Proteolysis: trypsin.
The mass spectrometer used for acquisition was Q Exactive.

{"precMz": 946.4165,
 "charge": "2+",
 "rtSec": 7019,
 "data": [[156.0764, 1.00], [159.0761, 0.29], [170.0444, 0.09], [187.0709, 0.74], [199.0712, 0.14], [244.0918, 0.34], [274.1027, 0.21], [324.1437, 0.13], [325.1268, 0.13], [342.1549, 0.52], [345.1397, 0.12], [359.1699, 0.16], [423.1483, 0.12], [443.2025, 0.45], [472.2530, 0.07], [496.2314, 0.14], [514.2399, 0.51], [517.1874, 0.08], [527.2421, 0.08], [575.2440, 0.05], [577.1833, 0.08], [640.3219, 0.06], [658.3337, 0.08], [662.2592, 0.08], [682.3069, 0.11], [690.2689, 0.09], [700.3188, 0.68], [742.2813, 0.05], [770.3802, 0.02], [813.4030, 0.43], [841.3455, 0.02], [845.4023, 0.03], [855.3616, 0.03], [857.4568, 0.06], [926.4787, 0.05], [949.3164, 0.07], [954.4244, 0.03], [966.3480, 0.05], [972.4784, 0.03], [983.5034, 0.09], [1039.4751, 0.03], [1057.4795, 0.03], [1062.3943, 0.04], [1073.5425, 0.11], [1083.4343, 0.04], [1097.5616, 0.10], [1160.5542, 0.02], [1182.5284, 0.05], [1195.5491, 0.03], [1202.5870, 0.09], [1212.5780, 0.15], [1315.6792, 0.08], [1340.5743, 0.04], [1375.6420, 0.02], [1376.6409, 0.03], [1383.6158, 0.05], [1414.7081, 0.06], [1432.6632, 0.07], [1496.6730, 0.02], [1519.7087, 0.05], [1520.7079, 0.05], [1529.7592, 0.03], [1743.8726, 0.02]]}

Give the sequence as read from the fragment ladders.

Precursor neutral mass is 1890.818 Da (m/z 946.4165, charge state 2+).

Starting from water plus a proton (19.018), the y series reads from the C-terminus:
y1 156.0764: +137.0586 = H
y2 342.1549: +186.0785 = W
y3 443.2025: +101.0476 = T
y4 514.2399: +71.0374 = A
y5 700.3188: +186.0789 = W
y6 813.4030: +113.0842 = L/I
y7 926.4787: +113.0757 = L/I
y8 983.5034: +57.0247 = G
y10 1212.5780: +229.0746 = a gap consistent with D + N
y11 1375.6420: +163.0640 = Y
y12 1432.6632: +57.0212 = G
From the final y ion to the full peptide (MH+): 459.16 = a gap, not read here

b ions, from the N-terminus, starting at a proton (1.007):
b ion 187.0709: +186.0636 = a gap consistent with W, or A + D, or E + G
b ion 244.0918: +57.0209 = G
b ion 517.1874: +273.0956 = a gap consistent with C(+57.02) + L/I, or S + W
b ion 966.3480: +449.1606 = a gap, not read here

Between the cleavages of b 244.0918 and y 1432.6632, by the precursor mass: 216.08 = a gap consistent with D + T, or E + S

Together the steps give <gap 186.0636>G<gap 216.08>GY<gap 229.0746>GLLWATWH, with each open stretch written as its mass. I and L are not distinguished.

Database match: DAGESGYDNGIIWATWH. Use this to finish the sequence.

The gap of 186.0636 is DA, calculated 186.064.
The gap of 216.08 is ES, calculated 216.075.
The gap of 229.0746 is DN, calculated 229.070.
Total: 1890.817 Da calculated, 1890.818 Da from the precursor.

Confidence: secure, 99%
Identified fragments: {"y1": 156.0764, "a2": 159.0761, "b2": 187.0709, "b3": 244.0918, "internal GES": 274.1027, "y2-18": 324.1437, "y2": 342.1549, "internal AGES": 345.1397, "internal WAT": 359.1699, "internal SGYD": 423.1483, "y3": 443.2025, "internal IWAT": 472.2530, "y4-18": 496.2314, "y4": 514.2399, "b6": 517.1874, "y5-18": 682.3069, "y5": 700.3188, "y6": 813.4030, "y7": 926.4787, "b10-17": 949.3164, "b10": 966.3480, "y8": 983.5034, "b11-17": 1062.3943, "y10-17": 1195.5491, "y10": 1212.5780, "y11": 1375.6420, "y11 isotope": 1376.6409, "y12": 1432.6632}